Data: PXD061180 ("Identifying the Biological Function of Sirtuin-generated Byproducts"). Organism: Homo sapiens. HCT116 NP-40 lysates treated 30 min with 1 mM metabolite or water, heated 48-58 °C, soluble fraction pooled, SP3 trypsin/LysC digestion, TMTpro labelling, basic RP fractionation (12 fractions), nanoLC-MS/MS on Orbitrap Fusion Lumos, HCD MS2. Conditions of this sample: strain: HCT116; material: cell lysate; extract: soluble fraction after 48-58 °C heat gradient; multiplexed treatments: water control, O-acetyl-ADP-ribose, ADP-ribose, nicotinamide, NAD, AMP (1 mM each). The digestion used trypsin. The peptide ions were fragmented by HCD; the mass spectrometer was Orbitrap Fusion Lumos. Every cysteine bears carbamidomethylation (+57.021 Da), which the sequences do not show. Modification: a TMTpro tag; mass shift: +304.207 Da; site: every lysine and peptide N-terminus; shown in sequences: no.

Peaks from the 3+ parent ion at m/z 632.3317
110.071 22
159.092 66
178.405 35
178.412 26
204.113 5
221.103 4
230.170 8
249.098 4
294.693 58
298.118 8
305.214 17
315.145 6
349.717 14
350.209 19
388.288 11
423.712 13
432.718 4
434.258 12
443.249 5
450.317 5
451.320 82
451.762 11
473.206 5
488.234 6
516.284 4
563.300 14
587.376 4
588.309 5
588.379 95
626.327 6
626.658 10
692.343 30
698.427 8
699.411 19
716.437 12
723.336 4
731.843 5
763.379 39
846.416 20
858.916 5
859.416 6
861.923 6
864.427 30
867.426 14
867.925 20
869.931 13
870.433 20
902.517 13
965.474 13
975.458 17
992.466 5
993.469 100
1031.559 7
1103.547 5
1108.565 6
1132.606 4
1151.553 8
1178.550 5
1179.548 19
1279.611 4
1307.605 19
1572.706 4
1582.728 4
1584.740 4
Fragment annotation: {"b6+": 993.469, "y2+": 588.379, "y1+": 451.320, "imm(W)": 159.092, "y2++": 294.693, "b4+": 763.379, "b3+": 692.343, "b5+": 864.427, "imm(H)": 110.071, "b5-H2O+": 846.416, "b8+": 1307.605, "y3-NH3++": 350.209, "b7+": 1179.548, "y3-NH3+": 699.411, "b6-H2O+": 975.458, "intact tag": 305.214, "b2+": 563.300, "y4+": 902.517, "a6+": 965.474, "b1+": 434.258, "y3+": 716.437, "y4++": 451.762, "precursor-NH3+++": 626.658, "y3-H2O+": 698.427, "a7+": 1151.553, "y5+": 1031.559, "internal WQ": 315.145, "precursor-H2O+++": 626.327, "y4-NH3++": 443.249, "y5++": 516.284, "y6+": 1132.606, "a8+": 1279.611}
Sequences that fit:
* EEEATEWQHK [99%]
Mods: only the fixed ones
Chemical formula: C71[13C]14H129N17[15N]4O27
Error: +0.8 ppm
Bonds covered: 9 of 9
Species: Homo sapiens